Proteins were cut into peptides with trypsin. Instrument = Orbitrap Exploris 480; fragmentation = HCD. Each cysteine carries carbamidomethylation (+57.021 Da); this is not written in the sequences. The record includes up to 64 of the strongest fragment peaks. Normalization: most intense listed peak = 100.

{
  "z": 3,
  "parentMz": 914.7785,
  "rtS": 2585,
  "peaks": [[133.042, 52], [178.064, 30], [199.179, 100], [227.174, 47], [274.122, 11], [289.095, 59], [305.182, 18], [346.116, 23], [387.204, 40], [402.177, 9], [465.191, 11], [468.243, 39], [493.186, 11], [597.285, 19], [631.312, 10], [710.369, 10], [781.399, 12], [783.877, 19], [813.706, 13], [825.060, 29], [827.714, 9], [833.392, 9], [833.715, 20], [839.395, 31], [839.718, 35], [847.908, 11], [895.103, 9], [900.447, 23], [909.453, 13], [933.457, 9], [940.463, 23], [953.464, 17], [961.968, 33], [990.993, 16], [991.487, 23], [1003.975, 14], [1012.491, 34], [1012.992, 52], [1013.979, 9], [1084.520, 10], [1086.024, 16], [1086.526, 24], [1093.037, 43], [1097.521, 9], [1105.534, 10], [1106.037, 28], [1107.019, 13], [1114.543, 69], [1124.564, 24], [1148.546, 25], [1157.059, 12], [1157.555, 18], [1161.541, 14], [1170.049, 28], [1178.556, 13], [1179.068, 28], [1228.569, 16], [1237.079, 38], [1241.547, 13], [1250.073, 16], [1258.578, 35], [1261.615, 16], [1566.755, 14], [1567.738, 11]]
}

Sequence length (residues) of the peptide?
It has 24 residues.

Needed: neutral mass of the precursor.
Multiplying (m/z − 1.00728) by 3 gives a neutral mass of 2741.314 Da.

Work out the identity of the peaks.
mz,ion
199.179,a2
1114.543,y20++
289.095,int. CQ
133.042,C(cam) immonium
1012.992,y18++ 13C
227.174,b2
387.204,b3
468.243,y4
1258.578,y22++
1012.491,y18++
961.968,y17++
839.395,y15-NH3++
1170.049,y21-NH3++
1124.564,y10
1086.526,y19++ 13C
346.116,int. CQG
597.285,y5
783.877,y14++
305.182,y3
953.464,y17-NH3++
1261.615,y11
1250.073,y22-NH3++
1086.024,y19++
1566.755,y14
1003.975,y18-NH3++
1178.556,y21++
781.399,y7
274.122,int. IC
847.908,y15++
493.186,int. CQGF
631.312,y11++
1105.534,y20-H2O++
710.369,y6
402.177,int. ICQ
933.457,y16++

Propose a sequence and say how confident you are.
IICQGFTGK[Carbamyl]QGTFHSQQALEYGTK
Confidence: fairly high

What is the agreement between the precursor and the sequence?
Theoretical m/z 914.7817; mass error -3.5 ppm.

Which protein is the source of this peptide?
Succinate--CoA ligase [ADP/GDP-forming] subunit alpha, mitochondrial (SUCLG1, P53597), residues 58 to 81.

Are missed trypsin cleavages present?
Zero.